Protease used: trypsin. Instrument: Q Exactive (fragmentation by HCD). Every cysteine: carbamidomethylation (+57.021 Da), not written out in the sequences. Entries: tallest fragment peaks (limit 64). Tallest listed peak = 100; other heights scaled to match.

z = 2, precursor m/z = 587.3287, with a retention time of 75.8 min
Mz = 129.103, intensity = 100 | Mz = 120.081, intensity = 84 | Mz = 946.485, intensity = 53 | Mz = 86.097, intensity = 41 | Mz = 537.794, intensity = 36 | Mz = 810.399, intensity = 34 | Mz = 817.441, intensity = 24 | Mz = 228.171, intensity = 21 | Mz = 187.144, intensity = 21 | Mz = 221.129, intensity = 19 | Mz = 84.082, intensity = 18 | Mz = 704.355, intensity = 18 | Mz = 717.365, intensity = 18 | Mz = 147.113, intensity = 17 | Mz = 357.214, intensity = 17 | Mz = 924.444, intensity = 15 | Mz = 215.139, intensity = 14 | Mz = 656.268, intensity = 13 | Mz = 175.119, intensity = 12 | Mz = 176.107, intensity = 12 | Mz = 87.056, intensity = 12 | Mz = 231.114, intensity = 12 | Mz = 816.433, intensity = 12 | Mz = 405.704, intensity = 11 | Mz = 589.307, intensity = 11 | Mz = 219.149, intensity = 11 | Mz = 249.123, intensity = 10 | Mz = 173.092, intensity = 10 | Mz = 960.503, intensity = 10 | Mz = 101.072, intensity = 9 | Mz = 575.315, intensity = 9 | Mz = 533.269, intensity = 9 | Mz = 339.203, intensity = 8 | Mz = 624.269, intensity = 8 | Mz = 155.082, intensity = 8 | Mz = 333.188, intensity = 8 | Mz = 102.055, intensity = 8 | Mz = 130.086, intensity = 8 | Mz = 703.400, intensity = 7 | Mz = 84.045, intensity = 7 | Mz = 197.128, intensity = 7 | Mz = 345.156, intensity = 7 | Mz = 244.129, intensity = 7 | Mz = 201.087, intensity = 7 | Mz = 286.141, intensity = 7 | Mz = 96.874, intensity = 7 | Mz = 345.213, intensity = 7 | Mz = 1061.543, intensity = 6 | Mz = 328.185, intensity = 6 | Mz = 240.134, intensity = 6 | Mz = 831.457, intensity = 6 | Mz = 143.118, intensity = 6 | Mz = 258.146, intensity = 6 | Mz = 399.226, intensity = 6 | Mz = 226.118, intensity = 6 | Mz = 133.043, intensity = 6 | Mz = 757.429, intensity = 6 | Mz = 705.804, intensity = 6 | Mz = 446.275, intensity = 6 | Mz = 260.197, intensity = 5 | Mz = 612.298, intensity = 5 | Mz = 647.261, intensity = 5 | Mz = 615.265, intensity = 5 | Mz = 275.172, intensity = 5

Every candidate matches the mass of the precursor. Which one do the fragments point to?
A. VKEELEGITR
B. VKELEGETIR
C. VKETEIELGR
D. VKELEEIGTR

D, which is VKELEEIGTR.

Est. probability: 99%
Ions assigned:
- y1, 175.119
- y3, 333.188
- y4, 446.275
- y5, 575.315
- y6, 704.355
- y7, 817.441
- y8, 946.485
- y9 2+, 537.794
- b2, 228.171
- b3, 357.214
- b3-H2O, 339.203
- imm(E-H2O), 84.045
- imm(K-NH3), 84.082
- imm(L/I), 86.097
- imm(E), 102.055
Probably co-isolated: ITEQGEVLASK, charge 2, m/z 587.82; its peaks: y1 147.113, b2 215.139, y7 703.400, y8 831.457, y9 960.503, y10 1061.543